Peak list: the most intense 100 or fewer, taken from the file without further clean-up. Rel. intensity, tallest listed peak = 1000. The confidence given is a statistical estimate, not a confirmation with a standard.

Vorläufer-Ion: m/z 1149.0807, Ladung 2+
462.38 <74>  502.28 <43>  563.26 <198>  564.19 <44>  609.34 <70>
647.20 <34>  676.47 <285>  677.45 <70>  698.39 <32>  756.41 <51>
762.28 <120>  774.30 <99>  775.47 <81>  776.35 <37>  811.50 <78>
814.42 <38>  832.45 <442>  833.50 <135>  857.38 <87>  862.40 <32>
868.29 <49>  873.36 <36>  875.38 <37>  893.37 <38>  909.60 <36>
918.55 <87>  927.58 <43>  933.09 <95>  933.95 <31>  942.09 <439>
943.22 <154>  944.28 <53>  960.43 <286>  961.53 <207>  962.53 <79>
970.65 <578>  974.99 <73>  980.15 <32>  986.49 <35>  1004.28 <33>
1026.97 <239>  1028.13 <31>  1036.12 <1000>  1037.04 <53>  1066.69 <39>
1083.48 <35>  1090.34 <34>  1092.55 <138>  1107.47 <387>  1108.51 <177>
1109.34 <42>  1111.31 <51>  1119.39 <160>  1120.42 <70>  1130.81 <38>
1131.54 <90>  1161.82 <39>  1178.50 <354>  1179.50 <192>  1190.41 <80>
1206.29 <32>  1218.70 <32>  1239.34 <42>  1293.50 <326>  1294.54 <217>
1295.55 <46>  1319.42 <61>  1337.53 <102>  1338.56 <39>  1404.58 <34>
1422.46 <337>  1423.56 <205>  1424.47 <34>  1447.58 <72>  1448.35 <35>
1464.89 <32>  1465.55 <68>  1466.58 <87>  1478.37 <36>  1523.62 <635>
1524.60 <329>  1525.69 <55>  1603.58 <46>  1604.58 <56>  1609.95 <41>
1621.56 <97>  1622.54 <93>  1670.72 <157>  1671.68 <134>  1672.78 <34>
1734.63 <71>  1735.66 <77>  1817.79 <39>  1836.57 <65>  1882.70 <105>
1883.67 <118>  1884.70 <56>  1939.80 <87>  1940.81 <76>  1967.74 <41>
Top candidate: LLMGPDFTEDAFQGVLTMLAK (0.99)
Calculated mass: 2296.1483 Da | Cleavages seen: 15 of 20 | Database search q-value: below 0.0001 | Observed mass: 2296.147 Da | Residues whose order the peaks leave open: G14-V15, T17-K21
What each peak is:
  563.26 y5
  564.19 y5 isotope
  647.20 y12++
  676.47 y6
  677.45 y6 isotope
  762.28 y14++
  774.30 b7
  814.42 y8-H2O
  832.45 y8
  833.50 y8 isotope
  857.38 b8-H2O
  875.38 b8
  893.37 y16++
  942.09 y17++
  960.43 y9
  961.53 y9 isotope
  970.65 y18++
  986.49 b9-H2O
  1004.28 b9
  1026.97 y19-H2O++
  1036.12 y19++
  1092.55 y20++
  1107.47 y10
  1108.51 y10 isotope
  1119.39 b10
  1120.42 b10 isotope
  1178.50 y11
  1179.50 y11 isotope
  1190.41 b11
  1293.50 y12
  1294.54 y12 isotope
  1319.42 b12-H2O
  1337.53 b12
  1338.56 b12 isotope
  1404.58 y13-H2O
  1422.46 y13
  1423.56 y13 isotope
  1447.58 b13-H2O
  1465.55 b13
  1523.62 y14
  1524.60 y14 isotope
  1603.58 b15-H2O
  1604.58 b15-NH3
  1621.56 b15
  1622.54 b15 isotope
  1670.72 y15
  1671.68 y15 isotope
  1734.63 b16
  1735.66 b16 isotope
  1817.79 b17-H2O
  1882.70 y17
  1883.67 y17 isotope
  1939.80 y18
  1940.81 y18 isotope

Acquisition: Organism: Bemisia tabaci. The sample: material: whole adult insects; medium: cotton seedlings. Protease: trypsin. Acquired on LTQ Orbitrap Velos. Fragment tolerance: 0.5 m/z.